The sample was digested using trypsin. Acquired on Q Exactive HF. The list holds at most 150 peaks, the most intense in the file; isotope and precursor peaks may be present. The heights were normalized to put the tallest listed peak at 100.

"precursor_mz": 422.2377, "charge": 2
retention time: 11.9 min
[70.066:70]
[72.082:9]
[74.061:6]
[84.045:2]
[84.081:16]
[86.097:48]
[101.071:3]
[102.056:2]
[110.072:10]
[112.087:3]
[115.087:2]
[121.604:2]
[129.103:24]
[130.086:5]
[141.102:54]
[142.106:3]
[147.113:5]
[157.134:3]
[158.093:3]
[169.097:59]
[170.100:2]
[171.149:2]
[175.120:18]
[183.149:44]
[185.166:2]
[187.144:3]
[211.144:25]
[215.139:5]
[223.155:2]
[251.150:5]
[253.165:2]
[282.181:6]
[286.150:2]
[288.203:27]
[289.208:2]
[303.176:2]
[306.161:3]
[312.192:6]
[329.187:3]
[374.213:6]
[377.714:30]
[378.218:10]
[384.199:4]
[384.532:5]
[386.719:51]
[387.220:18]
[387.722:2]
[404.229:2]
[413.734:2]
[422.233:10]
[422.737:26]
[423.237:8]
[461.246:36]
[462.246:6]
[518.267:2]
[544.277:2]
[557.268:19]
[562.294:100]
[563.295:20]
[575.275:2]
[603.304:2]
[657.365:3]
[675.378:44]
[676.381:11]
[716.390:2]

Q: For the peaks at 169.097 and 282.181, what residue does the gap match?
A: Difference 113.084, in line with leucine or isoleucine (L/I) (residue mass 113.084).

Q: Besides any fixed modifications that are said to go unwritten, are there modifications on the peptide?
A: No, none to report.

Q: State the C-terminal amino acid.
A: Arginine, R.

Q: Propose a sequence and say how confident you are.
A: APLTSAQR
Estimated probability: 99%

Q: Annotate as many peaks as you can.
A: 175.120 -> y1; 303.176 -> y2; 374.213 -> y3; 461.246 -> y4; 562.294 -> y5; 675.378 -> y6; 386.719 -> y7++; 169.097 -> b2; 282.181 -> b3; 158.093 -> y1-NH3; 286.150 -> y2-NH3; 657.365 -> y6-H2O; 329.187 -> y6-H2O++; 377.714 -> y7-H2O++; 141.102 -> a2; 183.149 -> internal PL-CO; 187.144 -> internal LT-CO; 211.144 -> internal PL; 215.139 -> internal LT; 312.192 -> internal PLT; 70.066 -> immonium P; 74.061 -> immonium T; 84.045 -> immonium Q-NH3; 86.097 -> immonium L/I; 101.071 -> immonium Q; 112.087 -> immonium R-NH3; 142.106 -> a2 isotope; 170.100 -> b2 isotope; 378.218 -> y7-H2O++ isotope; 387.220 -> y7++ isotope; 387.722 -> y7++ 2nd isotope; 462.246 -> y4 isotope; 563.295 -> y5 isotope; 676.381 -> y6 isotope

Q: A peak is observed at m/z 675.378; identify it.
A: mz=675.378; ion=y6; description=the last 6 residues (LTSAQR), charge 1+

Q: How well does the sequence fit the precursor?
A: Referenced to the computed m/z of 422.2378, the error is -0.2 ppm.

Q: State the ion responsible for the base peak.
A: The ion y5 gives the peak at m/z 562.294; it corresponds to the last 5 residues (TSAQR), charge 1+.

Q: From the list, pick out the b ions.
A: b2 and b3.